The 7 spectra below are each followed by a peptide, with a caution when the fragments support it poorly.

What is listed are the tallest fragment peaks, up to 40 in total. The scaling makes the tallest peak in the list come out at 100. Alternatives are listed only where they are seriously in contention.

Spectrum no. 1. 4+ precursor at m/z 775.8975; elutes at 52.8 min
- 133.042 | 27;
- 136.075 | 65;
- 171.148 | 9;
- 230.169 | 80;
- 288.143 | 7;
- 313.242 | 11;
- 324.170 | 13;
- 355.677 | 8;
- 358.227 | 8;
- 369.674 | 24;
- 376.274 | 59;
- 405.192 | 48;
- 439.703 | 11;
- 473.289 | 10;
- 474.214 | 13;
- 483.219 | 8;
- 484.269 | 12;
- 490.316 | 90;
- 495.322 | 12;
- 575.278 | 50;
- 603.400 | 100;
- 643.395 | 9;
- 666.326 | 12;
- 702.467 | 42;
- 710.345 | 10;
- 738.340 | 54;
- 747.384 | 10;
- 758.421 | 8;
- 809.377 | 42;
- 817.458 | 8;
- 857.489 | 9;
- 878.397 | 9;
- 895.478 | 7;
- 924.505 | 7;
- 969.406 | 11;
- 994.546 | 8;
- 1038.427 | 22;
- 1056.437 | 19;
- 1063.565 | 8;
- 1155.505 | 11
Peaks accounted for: y1 +K(+229.16) 376.274 | y2 +N 490.316 | y3 +I 603.400 | y4 +V 702.467 | b1 +(+229.16)-Q 358.227 | b3 +GC(+57.02) 575.278 | b4 +Y 738.340 | b5 +A 809.377 | b6 +C(+57.02) 969.406 | b7 +S 1056.437 | b8 +V 1155.505 | y2-NH3 473.289 | b7-H2O 1038.427 | a4 710.345 | int(K(+229.16)H) 495.322 | int(GEVK(+229.16)) 643.395 | imm C(cam) 133.042 | imm Y 136.075 | tag ion 230.169
Peptide call: (+229.16)-QGC(+57.02)YAC(+57.02)SVVVDGEVK(+229.16)HC(+47.98)VINK(+229.16)
Match confidence: likely, 80%

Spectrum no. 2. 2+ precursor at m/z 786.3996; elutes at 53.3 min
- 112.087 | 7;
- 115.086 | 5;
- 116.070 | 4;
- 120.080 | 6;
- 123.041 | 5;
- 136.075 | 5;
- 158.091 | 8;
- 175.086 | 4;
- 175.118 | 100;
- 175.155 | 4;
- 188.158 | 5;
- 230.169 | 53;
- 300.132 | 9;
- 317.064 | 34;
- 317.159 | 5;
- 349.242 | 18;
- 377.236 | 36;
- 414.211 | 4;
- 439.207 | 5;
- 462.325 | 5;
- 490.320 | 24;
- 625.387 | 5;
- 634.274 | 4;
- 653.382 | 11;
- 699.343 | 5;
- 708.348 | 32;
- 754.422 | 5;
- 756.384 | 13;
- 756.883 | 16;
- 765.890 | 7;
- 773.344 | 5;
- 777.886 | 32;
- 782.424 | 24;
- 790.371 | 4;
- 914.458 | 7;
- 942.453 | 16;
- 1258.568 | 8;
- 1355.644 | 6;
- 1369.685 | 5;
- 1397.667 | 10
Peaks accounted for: y1 +R 175.118 | y5 790.371 | b1 +(+229.16)-F 377.236 | b2 +L 490.320 | b3 +Y 653.382 | b4 +E 782.424 | b5 +C(+57.02) 942.453 | b8 +PW(+15.99)R 1397.667 | b8++ 699.343 | y1-NH3 158.091 | y5-NH3 773.344 | a1 349.242 | a2 462.325 | a3 625.387 | a5 914.458 | a8 1369.685 | p-NH3++ 777.886 | int(PW(+15.99)) 300.132 | imm R-NH3 112.087 | imm F 120.080 | imm Y 136.075 | tag ion 230.169
Peptide call: (+229.16)-FLYEC(+57.02)PW(+15.99)RR
Match confidence: likely, 65%
Close rivals: (+229.16)-FLYEC(+57.02)P(+15.99)WRR (unlikely, 5%)
The doubt is over which residue is modified.

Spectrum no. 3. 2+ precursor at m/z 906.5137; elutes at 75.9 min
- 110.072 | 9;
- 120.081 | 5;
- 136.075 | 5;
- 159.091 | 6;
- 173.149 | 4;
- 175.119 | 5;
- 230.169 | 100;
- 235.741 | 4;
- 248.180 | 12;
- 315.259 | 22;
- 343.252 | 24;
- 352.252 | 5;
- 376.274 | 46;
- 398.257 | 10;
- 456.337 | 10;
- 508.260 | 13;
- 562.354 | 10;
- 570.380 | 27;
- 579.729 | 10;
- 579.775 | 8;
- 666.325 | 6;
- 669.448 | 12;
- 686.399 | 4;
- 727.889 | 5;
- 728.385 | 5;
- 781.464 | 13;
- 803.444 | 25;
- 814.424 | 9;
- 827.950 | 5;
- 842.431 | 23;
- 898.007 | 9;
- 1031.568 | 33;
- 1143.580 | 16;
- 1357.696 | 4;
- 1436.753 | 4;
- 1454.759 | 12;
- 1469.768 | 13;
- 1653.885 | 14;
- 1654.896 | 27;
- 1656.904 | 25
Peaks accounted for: y1 +K(+229.16) 376.274 | y4 +LYE 781.464 | y7 +PQD(+21.98) 1143.580 | y10 +LNV 1469.768 | b1 +(+229.16)-I 343.252 | b2 +L 456.337 | b3 +N 570.380 | b4 +V 669.448 | b7 +PQD(+21.98) 1031.568 | b10 +LYE 1436.753 | a1 315.259 | p-NH3++ 898.007 | imm Y 136.075 | tag ion 230.169
Peptide call: (+229.16)-ILNVPQDLYEK(+229.16), carrying a sodium ion in place of a proton (+21.982 Da) at an undetermined site
Match confidence: probable, 90%

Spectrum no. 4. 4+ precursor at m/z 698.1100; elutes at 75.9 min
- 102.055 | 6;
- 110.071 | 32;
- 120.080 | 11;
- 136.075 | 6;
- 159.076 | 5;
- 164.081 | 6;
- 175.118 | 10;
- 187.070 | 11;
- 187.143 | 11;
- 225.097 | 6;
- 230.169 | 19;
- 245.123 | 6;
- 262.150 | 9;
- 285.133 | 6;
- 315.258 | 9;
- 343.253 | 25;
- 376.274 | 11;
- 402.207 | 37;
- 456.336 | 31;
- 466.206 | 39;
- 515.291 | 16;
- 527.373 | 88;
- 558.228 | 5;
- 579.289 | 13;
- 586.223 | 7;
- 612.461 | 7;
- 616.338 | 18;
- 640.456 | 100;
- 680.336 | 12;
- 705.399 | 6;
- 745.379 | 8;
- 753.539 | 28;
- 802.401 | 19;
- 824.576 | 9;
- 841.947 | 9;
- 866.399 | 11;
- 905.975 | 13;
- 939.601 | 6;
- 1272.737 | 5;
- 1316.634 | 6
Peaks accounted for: y1 +R 175.118 | y2 +S 262.150 | y4 +GM(+15.99) 466.206 | y5 +L 579.289 | y6 +T 680.336 | y8 +GE 866.399 | b1 +(+229.16)-L 343.253 | b2 +I 456.336 | b3 +A 527.373 | b4 +L 640.456 | b5 +L 753.539 | b6 +A 824.576 | b7 +N(+0.98) 939.601 | b10 +GEF 1272.737 | b11++ +H 705.399 | b14++ +SGE 841.947 | b15++ +Q 905.975 | y2-NH3 245.123 | y4-CH4SO 402.207 | y5-CH4SO 515.291 | y6-CH4SO 616.338 | y7-CH4SO 745.379 | y8-CH4SO 802.401 | y13-CH4SO 1316.634 | a1 315.258 | a4 612.461 | int(AN(+0.98)-CO) 159.076 | int(AN(+0.98)) 187.070 | int(HS) 225.097 | int(FH) 285.133 | imm E 102.055 | imm H 110.071 | imm F 120.080 | tag ion 230.169
Peptide call: (+229.16)-LIALLAN(+0.98)GEFHSGEQLGETLGM(+15.99)SR
Match confidence: confident, 98%
Modified residues: a TMT 6/10/11-plex tag on the N-terminus, deamidation on N7 and oxidation on M22 | Chemical formula: C118[13C]4H198N31[15N]O40S

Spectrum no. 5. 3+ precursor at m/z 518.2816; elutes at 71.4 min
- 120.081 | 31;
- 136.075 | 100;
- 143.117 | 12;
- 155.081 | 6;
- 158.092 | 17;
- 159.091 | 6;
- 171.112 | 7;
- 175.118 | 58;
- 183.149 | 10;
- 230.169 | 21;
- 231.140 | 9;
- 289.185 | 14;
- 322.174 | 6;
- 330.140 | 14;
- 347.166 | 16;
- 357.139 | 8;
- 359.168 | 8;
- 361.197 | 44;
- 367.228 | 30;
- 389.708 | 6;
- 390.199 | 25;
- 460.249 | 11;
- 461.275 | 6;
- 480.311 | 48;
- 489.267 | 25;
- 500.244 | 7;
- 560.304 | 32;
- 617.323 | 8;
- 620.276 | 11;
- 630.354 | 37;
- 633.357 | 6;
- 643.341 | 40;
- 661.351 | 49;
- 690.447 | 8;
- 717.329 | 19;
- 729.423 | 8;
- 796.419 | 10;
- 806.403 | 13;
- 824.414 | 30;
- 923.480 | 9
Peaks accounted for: y1 +R 175.118 | y3 +GD 347.166 | y4 +I 460.249 | y6 +LG 630.354 | y7 +V 729.423 | b1 +(+229.16)-C(+57.02) 390.199 | b2 +V 489.267 | b3 +A 560.304 | b4 +T 661.351 | b5 +Y 824.414 | b6 +V 923.480 | y1-NH3 158.092 | y3-NH3 330.140 | y5-NH3 500.244 | b4-H2O 643.341 | b5-H2O 806.403 | a2 461.275 | a4 633.357 | a5 796.419 | int(VA-CO) 143.117 | int(VA) 171.112 | imm Y 136.075 | tag ion 230.169
Peptide call: (+229.16)-C(+57.02)VATYVLGIGDR
Match confidence: confident, 99%
Modified residues: a TMT 6/10/11-plex tag on the N-terminus and carbamidomethylation on C1 | Chemical formula: C65[13C]4H114N17[15N]O20S

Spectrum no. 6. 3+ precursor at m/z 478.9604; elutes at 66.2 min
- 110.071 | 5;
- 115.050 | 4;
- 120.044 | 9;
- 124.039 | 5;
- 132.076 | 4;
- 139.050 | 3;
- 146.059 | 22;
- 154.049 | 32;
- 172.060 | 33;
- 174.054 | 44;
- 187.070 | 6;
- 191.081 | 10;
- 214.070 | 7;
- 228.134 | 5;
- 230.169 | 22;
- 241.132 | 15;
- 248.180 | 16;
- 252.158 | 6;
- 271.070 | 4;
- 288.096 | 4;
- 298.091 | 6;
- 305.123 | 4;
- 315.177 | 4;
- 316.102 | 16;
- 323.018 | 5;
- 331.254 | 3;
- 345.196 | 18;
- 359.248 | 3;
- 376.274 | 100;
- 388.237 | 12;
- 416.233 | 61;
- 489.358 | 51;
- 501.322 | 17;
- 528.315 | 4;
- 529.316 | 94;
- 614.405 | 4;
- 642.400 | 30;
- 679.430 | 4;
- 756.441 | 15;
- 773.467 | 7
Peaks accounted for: y1 +K(+229.16) 376.274 | y2 +L 489.358 | y3 +W(+3.99) 679.430 | b1 +(+229.16)-D 345.196 | b2 +A 416.233 | b3 +L 529.316 | b4 +L 642.400 | b5 +N 756.441 | y1-NH3 359.248 | a2 388.237 | a3 501.322 | a4 614.405 | int(LN) 228.134 | int(NW(+3.99)) 305.123 | tag ion 230.169
Peptide call: (+229.16)-DALLNW(+3.99)LK(+229.16)
Match confidence: probable, 90%
Modified residues: a TMT 6/10/11-plex tag on the N-terminus, oxidation to kynurenine on W6 and a TMT 6/10/11-plex tag on K8 | Chemical formula: C61[13C]8H113N13[15N]2O17

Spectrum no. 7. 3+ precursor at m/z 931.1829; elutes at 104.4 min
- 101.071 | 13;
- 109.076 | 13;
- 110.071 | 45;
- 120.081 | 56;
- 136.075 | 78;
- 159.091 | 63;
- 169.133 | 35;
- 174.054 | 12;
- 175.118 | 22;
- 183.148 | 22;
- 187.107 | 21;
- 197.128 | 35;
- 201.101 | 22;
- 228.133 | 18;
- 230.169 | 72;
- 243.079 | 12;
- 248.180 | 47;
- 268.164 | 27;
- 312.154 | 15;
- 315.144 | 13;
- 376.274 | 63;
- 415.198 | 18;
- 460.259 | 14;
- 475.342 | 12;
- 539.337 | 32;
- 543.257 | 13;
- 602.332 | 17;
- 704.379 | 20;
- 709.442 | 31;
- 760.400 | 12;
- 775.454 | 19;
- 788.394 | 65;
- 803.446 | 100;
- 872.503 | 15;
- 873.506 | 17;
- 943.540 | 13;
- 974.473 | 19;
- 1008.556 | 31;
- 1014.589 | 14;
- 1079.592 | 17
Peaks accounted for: y1 +K(+229.16) 376.274 | y2 +Y 539.337 | y4 +GL 709.442 | y5 +Y 872.503 | y6 +A 943.540 | b2 +(+229.16)-ET 460.259 | b4 +PF 704.379 | b5 +V 803.446 | a5 775.454 | int(PIG) 268.164 | int(PIGM(+15.99)) 415.198 | int(PIGM(+15.99)AG) 543.257 | imm F 120.081 | imm Y 136.075 | tag ion 230.169 | y5 13C 873.506
Peptide call: (+229.16)-ETPFVPIGM(+15.99)AGFAAIVAYGLYK(+229.16) isolated at M+2
Match confidence: probable, 90%
Modified residues: a TMT 6/10/11-plex tag on the N-terminus, oxidation on M9 and a TMT 6/10/11-plex tag on K22 | Chemical formula: C128[13C]8H207N25[15N]2O33S

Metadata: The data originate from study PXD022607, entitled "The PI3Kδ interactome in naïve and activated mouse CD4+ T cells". Species sampled: Mus musculus. The sample: material: CD4+ T cell blasts; extract: streptavidin affinity purification; mixed: p110δ-AviTag vs control pull-down, unstimulated vs TCR-stimulated. The digestion used trypsin. Instrument = Q Exactive Plus; fragmentation = HCD.